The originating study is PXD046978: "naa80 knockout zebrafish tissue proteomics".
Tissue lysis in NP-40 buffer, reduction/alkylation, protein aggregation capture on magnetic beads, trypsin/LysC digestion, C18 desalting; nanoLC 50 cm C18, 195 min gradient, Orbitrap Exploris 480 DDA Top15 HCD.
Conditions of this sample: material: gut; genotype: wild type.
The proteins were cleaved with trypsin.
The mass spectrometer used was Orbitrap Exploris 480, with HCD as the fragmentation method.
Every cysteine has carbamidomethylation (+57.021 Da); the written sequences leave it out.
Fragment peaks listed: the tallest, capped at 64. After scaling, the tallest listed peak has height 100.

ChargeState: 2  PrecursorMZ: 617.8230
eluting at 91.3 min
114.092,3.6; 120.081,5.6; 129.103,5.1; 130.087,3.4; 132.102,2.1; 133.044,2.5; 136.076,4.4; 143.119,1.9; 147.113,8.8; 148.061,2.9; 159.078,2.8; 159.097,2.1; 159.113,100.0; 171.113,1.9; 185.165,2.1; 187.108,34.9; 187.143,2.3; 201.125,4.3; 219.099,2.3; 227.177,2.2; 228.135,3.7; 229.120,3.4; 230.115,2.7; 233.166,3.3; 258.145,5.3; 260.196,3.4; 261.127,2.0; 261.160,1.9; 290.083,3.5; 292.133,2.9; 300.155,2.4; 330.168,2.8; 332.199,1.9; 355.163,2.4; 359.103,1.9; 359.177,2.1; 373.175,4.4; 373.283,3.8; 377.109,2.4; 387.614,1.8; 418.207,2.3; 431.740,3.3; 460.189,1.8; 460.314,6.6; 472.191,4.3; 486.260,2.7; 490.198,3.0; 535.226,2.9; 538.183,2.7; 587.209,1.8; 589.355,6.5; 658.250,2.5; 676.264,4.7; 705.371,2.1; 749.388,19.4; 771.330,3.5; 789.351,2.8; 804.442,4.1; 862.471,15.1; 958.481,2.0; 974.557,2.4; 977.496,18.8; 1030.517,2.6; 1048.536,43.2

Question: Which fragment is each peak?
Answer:
147.113 → y1
260.196 → y2
373.283 → y3
460.314 → y4
589.355 → y5
749.388 → y6
862.471 → y7
431.740 → y7++
977.496 → y8
1048.536 → y9
187.108 → b2
258.145 → b3
373.175 → b4
486.260 → b5
129.103 → y1-H2O
130.087 → y1-NH3
1030.517 → y9-H2O
355.163 → b4-H2O
159.113 → a2
143.119 → internal-VA-CO
171.113 → internal-VA
201.125 → internal-SI
227.177 → internal-IL
229.120 → internal-DL
290.083 → internal-CE
300.155 → internal-ADL
330.168 → internal-ESI
460.189 → internal-ADLC
490.198 → internal-LCES
133.044 → immonium C(cam)

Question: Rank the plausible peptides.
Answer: {"SVADLCESILK": 0.99}

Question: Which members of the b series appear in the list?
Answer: b2, b3, b4 and b5.

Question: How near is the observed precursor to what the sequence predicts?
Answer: The calculated m/z is 617.8210, so the error is +3.2 ppm.

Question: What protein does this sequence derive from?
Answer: L-lactate dehydrogenase A chain (ldha, Q9PVK5), residues 256 to 266.